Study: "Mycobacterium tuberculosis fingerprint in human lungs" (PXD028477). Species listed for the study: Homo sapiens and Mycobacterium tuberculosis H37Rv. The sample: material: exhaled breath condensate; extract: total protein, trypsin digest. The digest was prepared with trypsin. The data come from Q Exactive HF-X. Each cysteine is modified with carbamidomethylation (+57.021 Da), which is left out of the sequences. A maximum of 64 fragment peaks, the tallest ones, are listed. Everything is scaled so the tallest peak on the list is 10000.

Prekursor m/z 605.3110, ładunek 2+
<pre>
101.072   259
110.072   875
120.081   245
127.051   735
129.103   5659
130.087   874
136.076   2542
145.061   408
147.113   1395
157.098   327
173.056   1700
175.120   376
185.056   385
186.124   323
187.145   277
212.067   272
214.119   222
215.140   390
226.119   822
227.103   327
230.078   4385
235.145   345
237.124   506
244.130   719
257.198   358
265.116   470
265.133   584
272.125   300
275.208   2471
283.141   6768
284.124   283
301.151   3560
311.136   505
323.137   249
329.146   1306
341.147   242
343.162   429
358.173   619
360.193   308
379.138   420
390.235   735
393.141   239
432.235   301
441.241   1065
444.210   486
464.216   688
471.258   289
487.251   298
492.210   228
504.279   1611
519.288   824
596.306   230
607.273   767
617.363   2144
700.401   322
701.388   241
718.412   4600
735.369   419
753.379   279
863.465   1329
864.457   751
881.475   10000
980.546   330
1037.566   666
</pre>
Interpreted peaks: y1-H2O (129.10), y1-NH3 (130.09), imm. Y (136.08), a2 (145.06), y1 (147.11), GV internal (157.10), b2 (173.06), TL-CO internal (187.15), b3-H2O (212.07), TL internal (215.14), b3 (230.08), DK internal (244.13), y2-H2O (257.20), DGV internal (272.13), y2 (275.21), a4 (301.15), b4-H2O (311.14), b4 (329.15), LND internal (343.16), NDK internal (358.17), y3 (390.24), y7-H2O++ (432.24), y7++ (441.24), TLND internal (444.21), a5 (464.22), LNDK internal (471.26), y4-NH3 (487.25), b5 (492.21), y4 (504.28), y9++ (519.29), precursor-H2O++ (596.31), y5 (617.36), y6-H2O (700.40), y6-NH3 (701.39), y6 (718.41), y7-H2O (863.47), y7 (881.48), y8 (980.55), y9 (1037.57)
Peptide: GDGVYTLNDKK (confident, 99%)
PTMs: none | Chemical formula: C52H84N14O19 | Mass error: +3.1 ppm | Intensity explained: 76% | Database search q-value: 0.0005 | Observed mass: 1208.607 Da | Specificity: one end was not made by the enzyme | Order not shown by the fragments: G1-D2